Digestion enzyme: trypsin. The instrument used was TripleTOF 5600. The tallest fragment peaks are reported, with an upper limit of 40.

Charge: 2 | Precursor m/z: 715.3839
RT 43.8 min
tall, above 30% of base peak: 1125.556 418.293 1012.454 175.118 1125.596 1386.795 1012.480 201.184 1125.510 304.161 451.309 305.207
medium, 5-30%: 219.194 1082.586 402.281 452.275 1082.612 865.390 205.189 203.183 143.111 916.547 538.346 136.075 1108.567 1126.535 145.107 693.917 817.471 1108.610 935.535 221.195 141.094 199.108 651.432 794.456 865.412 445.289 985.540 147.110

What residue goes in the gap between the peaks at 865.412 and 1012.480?
Observed difference: 147.068. Matching residue: phenylalanine (F). Residue mass: 147.068.

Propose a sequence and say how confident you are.
(+304.21)-IFGFVEEER [very strong, 99%]

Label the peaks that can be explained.
  175.118 y_1
  304.161 y_2
  865.412 y_7
  1012.480 y_8
  418.293 b_1
  1108.610 b_7-H2O

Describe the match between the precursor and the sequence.
Error -1.6 ppm vs. calculated m/z 715.3851.